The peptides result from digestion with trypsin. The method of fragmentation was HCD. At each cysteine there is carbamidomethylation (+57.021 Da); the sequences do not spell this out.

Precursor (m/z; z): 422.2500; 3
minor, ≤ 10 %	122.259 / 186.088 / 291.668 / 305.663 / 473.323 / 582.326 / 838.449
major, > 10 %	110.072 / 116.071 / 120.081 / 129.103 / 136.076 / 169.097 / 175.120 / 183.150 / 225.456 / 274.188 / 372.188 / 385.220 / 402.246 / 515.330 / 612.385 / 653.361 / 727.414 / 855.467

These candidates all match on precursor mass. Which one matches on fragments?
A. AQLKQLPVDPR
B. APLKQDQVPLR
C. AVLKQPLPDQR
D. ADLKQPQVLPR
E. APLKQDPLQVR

Chosen: E (APLKQDPLQVR). Matched b and y ions by option: 1 for A, 6 for B, 1 for C, 3 for D and 9 for E.

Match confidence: 0.99
Peaks accounted for:
- 169.10: b2
- 175.12: y1
- 274.19: y2
- 372.19: int. KQD
- 385.22: y3-17
- 402.25: y3
- 515.33: y4
- 582.33: int. PLKQD
- 612.39: y5
- 653.36: b6
- 727.41: y6
- 838.45: y7-17
- 855.47: y7